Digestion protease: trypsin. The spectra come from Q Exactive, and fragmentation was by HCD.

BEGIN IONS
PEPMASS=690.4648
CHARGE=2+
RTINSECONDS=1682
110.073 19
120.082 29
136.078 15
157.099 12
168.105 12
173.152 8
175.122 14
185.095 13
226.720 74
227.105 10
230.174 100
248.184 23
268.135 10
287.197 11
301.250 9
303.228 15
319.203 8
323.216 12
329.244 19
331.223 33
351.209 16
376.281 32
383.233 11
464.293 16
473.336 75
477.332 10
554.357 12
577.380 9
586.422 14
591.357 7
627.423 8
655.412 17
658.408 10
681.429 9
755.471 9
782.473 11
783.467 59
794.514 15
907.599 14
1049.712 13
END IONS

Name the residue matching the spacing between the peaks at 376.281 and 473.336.
For a gap of 97.055, the match is proline (P), with residue mass 97.053.

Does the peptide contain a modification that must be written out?
Yep: a TMT 6/10/11-plex tag on the N-terminus and a TMT 6/10/11-plex tag on K9.

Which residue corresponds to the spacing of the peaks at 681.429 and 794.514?
Between the peaks lies a gap of 113.085, matching leucine or isoleucine (L/I), for which the residue mass is 113.084.

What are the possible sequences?
[TMT6plex]-TPGPVIIPK[TMT6plex] (high)

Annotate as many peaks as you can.
230.174 [cleaved tag], 303.228 [a1], 331.223 [b1], 351.209 [int PGPV], 376.281 [y1], 464.293 [int PGPVI], 473.336 [y2], 577.380 [int PGPVII], 586.422 [y3], 681.429 [b5], 794.514 [b6], 907.599 [b7], 1049.712 [y8]

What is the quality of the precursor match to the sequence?
Taking 690.4550 as the calculated m/z, the error equals +14.3 ppm.

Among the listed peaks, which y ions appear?
y1, y2, y3 and y8.

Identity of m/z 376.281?
Ion y1 is the peak at m/z 376.281: the last residue (K), charge 1+.

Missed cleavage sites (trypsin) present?
Zero.